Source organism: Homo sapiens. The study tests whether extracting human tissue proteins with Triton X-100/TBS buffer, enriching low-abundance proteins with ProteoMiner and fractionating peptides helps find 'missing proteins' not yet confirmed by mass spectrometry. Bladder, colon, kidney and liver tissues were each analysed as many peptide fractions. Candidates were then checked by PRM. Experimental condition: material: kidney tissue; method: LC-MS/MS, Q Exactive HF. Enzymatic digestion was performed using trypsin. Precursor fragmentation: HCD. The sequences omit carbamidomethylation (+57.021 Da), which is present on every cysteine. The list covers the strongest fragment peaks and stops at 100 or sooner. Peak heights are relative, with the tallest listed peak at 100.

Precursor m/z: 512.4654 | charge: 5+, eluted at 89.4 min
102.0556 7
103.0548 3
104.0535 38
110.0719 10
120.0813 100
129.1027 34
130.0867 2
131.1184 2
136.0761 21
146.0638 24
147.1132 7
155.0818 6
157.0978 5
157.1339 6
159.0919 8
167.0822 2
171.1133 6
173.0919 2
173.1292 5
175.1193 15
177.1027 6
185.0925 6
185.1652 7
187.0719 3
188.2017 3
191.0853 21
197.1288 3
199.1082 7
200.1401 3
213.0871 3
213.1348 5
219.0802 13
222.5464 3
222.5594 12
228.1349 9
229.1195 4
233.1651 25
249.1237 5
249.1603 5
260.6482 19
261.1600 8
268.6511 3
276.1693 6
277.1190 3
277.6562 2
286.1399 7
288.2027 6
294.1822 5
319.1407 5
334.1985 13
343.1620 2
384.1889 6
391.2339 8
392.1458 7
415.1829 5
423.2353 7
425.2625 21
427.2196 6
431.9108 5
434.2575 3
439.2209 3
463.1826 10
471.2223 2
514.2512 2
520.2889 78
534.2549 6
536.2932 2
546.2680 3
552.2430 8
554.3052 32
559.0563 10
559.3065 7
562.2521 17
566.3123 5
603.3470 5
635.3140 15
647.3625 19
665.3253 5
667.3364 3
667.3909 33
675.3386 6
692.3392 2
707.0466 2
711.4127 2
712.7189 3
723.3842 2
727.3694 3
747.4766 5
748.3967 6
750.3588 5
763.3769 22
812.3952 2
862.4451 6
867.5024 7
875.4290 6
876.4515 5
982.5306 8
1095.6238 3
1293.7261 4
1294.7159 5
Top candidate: [+43.0058]-MSPDAM[+15.9949]NALFKPTIDSIIEHLR, 0.70 or [+43.0058]-M[+15.9949]SPDAMNALFKPTIDSIIEHLR, 0.20
Protein match: Heat shock 70 kDa protein 12A (HSPA12A, O43301) | Protein's organism: Homo sapiens
Annotated peaks, taking the likeliest candidate: imm E at 102.0556, imm M at 104.0535, imm H at 110.0719, imm F at 120.0813, y1 at 175.1193, y3 2+ at 213.1348, y4-H2O 2+ at 268.6511, y4 2+ at 277.6562, y2 at 288.2027, y5 2+ at 334.1985, y3 at 425.2625, PTID internal at 427.2196, y11 3+ at 431.9108, y7 2+ at 434.2575, PTIDS internal at 514.2512, y4-H2O at 536.2932, y4 at 554.3052, y11 2+ at 647.3625, y5 at 667.3909, y12 2+ at 711.4127, y7 at 867.5024, y8 at 982.5306, y9 at 1095.6238, y11 at 1293.7261